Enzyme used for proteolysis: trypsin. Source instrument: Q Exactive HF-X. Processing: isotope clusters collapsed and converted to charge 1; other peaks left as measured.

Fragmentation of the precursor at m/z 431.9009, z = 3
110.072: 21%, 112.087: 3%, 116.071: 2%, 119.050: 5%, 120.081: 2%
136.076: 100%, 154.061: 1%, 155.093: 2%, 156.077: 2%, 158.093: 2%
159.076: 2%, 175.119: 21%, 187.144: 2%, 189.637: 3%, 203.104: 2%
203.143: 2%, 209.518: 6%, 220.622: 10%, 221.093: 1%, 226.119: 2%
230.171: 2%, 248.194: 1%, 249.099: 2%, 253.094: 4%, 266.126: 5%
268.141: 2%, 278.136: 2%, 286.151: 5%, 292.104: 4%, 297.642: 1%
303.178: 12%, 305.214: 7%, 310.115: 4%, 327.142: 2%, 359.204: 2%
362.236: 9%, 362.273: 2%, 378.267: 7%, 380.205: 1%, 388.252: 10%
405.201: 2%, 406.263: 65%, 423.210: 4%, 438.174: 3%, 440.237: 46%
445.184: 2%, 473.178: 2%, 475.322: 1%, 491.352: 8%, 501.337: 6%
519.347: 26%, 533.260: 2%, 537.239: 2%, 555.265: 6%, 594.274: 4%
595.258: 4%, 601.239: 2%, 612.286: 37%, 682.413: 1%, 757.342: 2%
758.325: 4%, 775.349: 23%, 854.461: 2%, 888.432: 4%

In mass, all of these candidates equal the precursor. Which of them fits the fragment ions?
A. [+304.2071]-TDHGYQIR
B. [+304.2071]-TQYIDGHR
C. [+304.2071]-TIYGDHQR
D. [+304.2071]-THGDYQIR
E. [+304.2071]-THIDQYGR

Option: C; peptide: [+304.2071]-TIYGDHQR. b and y ions matched to peaks: 3 for A, 3 for B, 13 for C, 3 for D and 3 for E.

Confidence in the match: 99%
Assigned peaks: 175.119 y1; 303.178 y2; 440.237 y3; 220.622 y3(2+); 555.265 y4; 278.136 y4(2+); 612.286 y5; 775.349 y6; 888.432 y7; 406.263 b1; 519.347 b2; 682.413 b3; 854.461 b5; 158.093 y1-NH3; 286.151 y2-NH3; 423.210 y3-NH3; 594.274 y5-H2O; 595.258 y5-NH3; 297.642 y5-H2O(2+); 757.342 y6-H2O; 758.325 y6-NH3; 501.337 b2-H2O; 378.267 a1; 491.352 a2; 221.093 internal YG; 253.094 internal DH; 266.126 internal HQ; 310.115 internal GDH; 438.174 internal GDHQ; 473.178 internal YGDH; 110.072 H immonium; 112.087 R-NH3 immonium; 136.076 Y immonium; 305.214 tag ion